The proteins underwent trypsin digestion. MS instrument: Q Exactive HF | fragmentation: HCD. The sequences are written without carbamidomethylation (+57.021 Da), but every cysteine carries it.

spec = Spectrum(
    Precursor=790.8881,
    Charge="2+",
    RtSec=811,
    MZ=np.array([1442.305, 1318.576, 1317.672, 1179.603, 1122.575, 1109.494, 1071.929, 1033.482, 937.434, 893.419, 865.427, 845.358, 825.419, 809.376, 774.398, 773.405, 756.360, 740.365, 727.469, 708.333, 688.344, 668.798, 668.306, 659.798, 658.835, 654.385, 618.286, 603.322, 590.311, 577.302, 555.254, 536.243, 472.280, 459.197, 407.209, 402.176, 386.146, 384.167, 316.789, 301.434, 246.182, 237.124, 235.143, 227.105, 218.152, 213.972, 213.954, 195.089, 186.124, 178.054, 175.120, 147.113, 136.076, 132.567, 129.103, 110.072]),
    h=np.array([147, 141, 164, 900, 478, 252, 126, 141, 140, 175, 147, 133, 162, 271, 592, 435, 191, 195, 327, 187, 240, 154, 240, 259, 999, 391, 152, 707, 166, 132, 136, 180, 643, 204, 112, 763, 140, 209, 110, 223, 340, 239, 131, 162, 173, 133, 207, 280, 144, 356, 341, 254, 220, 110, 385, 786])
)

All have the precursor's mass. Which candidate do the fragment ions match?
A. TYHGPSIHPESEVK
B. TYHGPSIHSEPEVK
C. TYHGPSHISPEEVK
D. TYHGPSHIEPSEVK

The answer is TYHGPSIHSEPEVK, option B. Matches (b and y ions) = 14 for A, 17 for B, 12 for C and 12 for D.

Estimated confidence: 99%
Marked peaks: 147.113: y1; 246.182: y2; 472.280: y4; 688.344: y6; 825.419: y7; 1122.575: y10; 1179.603: y11; 590.311: y11++; 658.835: y12++; 740.365: y13++; 402.176: b3; 459.197: b4; 756.360: b7; 893.419: b8; 1109.494: b10; 555.254: b10++; 668.306: b12++; 129.103: y1-H2O; 384.167: b3-H2O; 237.124: a2; 865.427: a8; 195.089: internal HG; 227.105: internal EP; 110.072: immonium H; 136.076: immonium Y